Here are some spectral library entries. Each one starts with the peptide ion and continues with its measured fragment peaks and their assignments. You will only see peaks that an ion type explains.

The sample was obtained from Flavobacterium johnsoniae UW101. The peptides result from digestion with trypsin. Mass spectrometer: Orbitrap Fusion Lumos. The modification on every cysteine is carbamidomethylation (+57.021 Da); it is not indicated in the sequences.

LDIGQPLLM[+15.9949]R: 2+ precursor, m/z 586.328
175.118 = 21.6 [y1]
201.123 = 30.2 [a2]
229.118 = 39.1 [b2]
299.172 = 24.4 [int. IGQ]
581.376 = 100.0 [y5-CH4SO]
645.374 = 84.4 [y5]
766.455 = 71.0 [y7-CH4SO]
773.430 = 12.5 [y6]
830.453 = 49.9 [y7]
879.542 = 13.2 [y8-CH4SO]
943.532 = 12.7 [y8]
Conf.: 99%